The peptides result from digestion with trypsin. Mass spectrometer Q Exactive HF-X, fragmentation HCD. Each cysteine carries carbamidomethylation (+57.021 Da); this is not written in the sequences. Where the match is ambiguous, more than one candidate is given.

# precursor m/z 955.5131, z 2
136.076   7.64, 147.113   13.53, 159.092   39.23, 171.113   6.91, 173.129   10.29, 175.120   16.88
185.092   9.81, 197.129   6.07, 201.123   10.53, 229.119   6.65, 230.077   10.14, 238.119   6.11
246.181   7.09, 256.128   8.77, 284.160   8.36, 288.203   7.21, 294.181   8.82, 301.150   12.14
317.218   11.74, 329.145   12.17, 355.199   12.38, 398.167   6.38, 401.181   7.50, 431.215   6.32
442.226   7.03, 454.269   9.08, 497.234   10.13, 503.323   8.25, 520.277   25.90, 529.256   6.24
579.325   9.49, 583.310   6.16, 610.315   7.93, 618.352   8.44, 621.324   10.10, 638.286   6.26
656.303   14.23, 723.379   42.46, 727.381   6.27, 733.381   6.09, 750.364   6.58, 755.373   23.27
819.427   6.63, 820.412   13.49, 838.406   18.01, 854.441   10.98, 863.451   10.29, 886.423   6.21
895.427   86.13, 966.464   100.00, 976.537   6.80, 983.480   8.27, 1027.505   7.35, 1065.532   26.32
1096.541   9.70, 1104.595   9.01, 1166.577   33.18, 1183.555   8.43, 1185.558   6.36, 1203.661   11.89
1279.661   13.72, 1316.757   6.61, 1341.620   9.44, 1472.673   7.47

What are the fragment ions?
147.11 y1 +K, 294.18 y2 +F, 520.28 y4 +PE, 621.32 y5 +T, 750.36 y6 +E, 863.45 y7 +L, 976.54 y8 +L, 1104.60 y9 +Q, 1203.66 y10 +V, 1316.76 y11 +L, 431.22 b4, 185.09 b2-H2O, 284.16 b3-H2O, 136.08 immonium Y

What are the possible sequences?
TTVEYLVQLLETPEFK (99%)
Probably co-isolated: VDWPSAVVEGGSSGSGLLTVAGDGSYQLR [z=3] - 175.12 y1, 288.20 y2, 401.18 b3, 579.33 y4, 656.30 b6, 723.38 y6, 755.37 b7, 838.41 y7, 854.44 b8, 895.43 y8, 966.46 y9, 983.48 b9, 1065.53 y10, 1166.58 y11, 1279.66 y12, 1472.67 b16